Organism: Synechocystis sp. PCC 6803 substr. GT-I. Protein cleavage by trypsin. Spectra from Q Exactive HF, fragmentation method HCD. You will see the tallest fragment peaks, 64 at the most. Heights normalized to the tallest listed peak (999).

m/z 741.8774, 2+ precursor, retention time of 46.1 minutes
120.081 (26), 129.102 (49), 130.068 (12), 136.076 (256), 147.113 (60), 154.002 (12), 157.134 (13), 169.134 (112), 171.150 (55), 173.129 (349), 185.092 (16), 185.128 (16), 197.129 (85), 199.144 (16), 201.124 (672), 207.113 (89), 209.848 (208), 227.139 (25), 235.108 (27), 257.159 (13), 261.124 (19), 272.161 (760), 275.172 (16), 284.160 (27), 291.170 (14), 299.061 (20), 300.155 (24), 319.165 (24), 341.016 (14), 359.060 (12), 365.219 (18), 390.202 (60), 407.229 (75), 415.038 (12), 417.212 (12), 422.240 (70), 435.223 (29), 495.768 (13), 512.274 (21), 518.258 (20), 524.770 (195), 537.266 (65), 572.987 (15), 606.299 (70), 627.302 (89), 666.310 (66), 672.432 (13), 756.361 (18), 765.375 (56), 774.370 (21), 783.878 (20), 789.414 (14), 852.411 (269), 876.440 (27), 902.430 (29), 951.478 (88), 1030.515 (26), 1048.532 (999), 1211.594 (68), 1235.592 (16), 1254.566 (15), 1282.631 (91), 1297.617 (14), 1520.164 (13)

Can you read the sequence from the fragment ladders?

With m/z 741.8774 and charge 2+, the precursor has a neutral mass of 1481.740 Da.

y fragments, read from the C-terminus, starting with one water and one proton (19.018):
y1 147.113: +128.095 = K
y2 275.172: +128.059 = Q
y3 422.240: +147.068 = F
y4 537.266: +115.026 = D
y5 666.310: +129.044 = E
y6 765.375: +99.065 = V
y7 852.411: +87.036 = S
y8 951.478: +99.067 = V
y9 1048.532: +97.054 = P
y10 1211.594: +163.062 = Y
y11 1282.631: +71.037 = A
Difference between MH+ and the last y ion: 200.12 = a gap that fits L/I + S, or T + V (order open)

b series from the N-terminal end, starting value H+ (1.007):
b2 201.124: +200.117 = a gap that fits L/I + S, or T + V (order open)
b3 272.161: +71.037 = A
b4 435.223: +163.062 = Y

The steps fix [200.117]AYPVSVEDFQK, where a mass stands for residues that they leave open.

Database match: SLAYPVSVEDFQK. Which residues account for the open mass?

200.117: SL, 200.116 by calculation
Its calculated mass is 1481.740 Da, and the precursor gives 1481.740.

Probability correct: 99%
Ion assignments: y1 at 147.113; y2 at 275.172; y3 at 422.240; y4 at 537.266; y5 at 666.310; y6 at 765.375; y7 at 852.411; y8 at 951.478; y9 at 1048.532; y9²⁺ at 524.770; y10 at 1211.594; y10²⁺ at 606.299; y11 at 1282.631; b2 at 201.124; b3 at 272.161; b4 at 435.223; y1-H2O at 129.102; y2-H2O at 257.159; y9-H2O at 1030.515; b4-H2O at 417.212; a2 at 173.129; a4 at 407.229; int(LA-CO) at 157.134; int(PV-CO) at 169.134; int(LA) at 185.128; int(PV) at 197.129; int(AY-CO) at 207.113; int(AY) at 235.108; int(YP) at 261.124; int(PVS) at 284.160; int(PVSVE) at 512.274; int(PVSVED) at 627.302; imm F at 120.081; imm Y at 136.076